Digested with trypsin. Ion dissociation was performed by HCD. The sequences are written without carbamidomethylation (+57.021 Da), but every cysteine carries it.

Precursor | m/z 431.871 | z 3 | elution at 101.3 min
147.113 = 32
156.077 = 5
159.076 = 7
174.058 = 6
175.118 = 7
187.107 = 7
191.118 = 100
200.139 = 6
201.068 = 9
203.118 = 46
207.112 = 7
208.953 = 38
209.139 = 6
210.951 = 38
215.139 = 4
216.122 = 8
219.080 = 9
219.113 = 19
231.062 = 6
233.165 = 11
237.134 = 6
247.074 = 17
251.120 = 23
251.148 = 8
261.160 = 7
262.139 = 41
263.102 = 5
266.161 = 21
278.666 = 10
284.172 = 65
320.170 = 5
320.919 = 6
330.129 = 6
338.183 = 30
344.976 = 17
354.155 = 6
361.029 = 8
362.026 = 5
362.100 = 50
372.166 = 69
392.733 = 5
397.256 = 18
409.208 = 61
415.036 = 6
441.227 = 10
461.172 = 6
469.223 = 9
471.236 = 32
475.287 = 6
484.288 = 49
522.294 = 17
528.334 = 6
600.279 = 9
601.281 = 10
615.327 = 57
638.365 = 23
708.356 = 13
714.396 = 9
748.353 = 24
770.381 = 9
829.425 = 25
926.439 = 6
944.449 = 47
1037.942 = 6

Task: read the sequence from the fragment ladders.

Precursor (3+) at m/z 431.871: neutral mass 1292.591 Da.

Starting from water plus a proton (19.018), the y series reads from the C-terminus:
y1 147.113: +128.095 = K
y2 284.172: +137.059 = H
y3 397.256: +113.084 = L/I
y4 484.288: +87.032 = S
y5 615.327: +131.039 = M
y6 714.396: +99.069 = V
y7 829.425: +115.029 = D
y8 944.449: +115.024 = D
Delta (MH+ - last y): 349.15 = maybe W + Y; order not shown

Result: [gap 349.15]DDVMSLHK, incomplete where a mass is shown. Any L could be I.

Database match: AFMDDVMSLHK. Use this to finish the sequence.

- AFM: calculated 349.146, observed 349.15
The peptide's calculated mass is 1292.589 Da.

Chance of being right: 99%
Annotation: 191.118 a2+; 284.172 y2+; 615.327 y5+; 362.100 MDD internal; 484.288 y4+; 944.449 y8+; 147.113 y1+; 338.183 SLH internal; 829.425 y7+; 266.161 y2-H2O+; 219.113 b2+; 397.256 y3+; 469.223 MSLH internal; 714.396 y6+; 330.129 DDV internal; 926.439 y8-H2O+; 461.172 MDDV internal; 320.170 SLH-H2O internal